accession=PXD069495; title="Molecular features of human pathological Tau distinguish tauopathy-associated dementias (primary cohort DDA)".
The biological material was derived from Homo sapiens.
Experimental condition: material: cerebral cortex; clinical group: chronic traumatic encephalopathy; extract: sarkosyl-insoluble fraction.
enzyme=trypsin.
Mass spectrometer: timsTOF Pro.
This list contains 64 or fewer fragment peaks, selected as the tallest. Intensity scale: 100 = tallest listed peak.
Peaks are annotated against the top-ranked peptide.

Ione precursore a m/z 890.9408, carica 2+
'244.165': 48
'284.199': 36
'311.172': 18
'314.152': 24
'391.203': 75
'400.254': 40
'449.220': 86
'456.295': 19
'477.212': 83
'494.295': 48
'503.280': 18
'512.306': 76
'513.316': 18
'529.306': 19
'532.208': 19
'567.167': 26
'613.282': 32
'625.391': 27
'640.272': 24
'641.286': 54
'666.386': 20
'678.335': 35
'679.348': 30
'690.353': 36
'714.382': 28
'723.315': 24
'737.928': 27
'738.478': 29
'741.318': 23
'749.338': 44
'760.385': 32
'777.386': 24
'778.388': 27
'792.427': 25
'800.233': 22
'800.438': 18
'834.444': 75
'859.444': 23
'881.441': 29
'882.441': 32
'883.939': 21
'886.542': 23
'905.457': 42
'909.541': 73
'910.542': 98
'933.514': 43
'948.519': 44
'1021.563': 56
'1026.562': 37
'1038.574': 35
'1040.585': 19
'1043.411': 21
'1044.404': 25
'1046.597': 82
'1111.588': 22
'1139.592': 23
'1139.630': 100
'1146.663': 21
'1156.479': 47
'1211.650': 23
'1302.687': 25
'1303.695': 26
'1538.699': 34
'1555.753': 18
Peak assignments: {"y2": 244.17, "y3": 391.20, "y8": 1043.41, "y9": 1156.48, "y12^2": 749.34, "b3": 284.20, "b5": 512.31, "b6": 625.39, "b7": 738.48, "b10": 1111.59, "b5-18": 494.30, "parent-17^2": 882.44}
Putative IDs: {"LGILDLLDEEC[+47.9847]KM[+15.9949]PK": "80%"}
Neutral mass: 1779.867 Da